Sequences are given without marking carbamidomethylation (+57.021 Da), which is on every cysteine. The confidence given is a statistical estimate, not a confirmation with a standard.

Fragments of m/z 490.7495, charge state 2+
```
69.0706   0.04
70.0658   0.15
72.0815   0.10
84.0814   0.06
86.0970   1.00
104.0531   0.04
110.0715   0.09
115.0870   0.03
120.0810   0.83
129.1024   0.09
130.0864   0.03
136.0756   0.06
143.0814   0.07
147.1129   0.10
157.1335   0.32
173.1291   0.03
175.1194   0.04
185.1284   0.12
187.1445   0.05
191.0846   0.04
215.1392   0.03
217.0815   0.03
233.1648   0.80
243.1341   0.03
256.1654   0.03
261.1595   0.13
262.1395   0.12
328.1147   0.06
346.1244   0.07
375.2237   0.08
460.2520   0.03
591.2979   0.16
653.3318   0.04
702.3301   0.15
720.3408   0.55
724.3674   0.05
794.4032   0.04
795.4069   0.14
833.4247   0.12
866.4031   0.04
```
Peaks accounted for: 84.0814 K-NH3 immonium | 86.0970 L/I immonium | 120.0810 F immonium | 129.1024 y1-H2O | 130.0864 y1-NH3 | 147.1129 y1 | 215.1392 int(IE-CO) | 217.0815 int(ES) | 233.1648 a2 | 243.1341 int(IE) | 261.1595 b2 | 262.1395 y2 | 328.1147 int(ESE-H2O) | 346.1244 int(ESE) | 375.2237 y3 | 591.2979 y5 | 702.3301 y6-H2O | 720.3408 y6 | 833.4247 y7
Best candidate: FIESELDK (99%)
Calculated mass: 979.4862 Da
Mass error: -1.8 ppm
Explained intensity: 74%
Bonds covered: 6 of 7
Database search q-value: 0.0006
Precursor neutral mass: 979.484 Da
Residues the ladder does not order: S4-E5

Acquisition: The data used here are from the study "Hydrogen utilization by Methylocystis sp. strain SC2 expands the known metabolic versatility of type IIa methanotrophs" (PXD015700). Source organism: Methylocystis hydrogenophila. Sample conditions: strain: SC2; material: cells. For digestion, trypsin was used. Spectra from Q Exactive.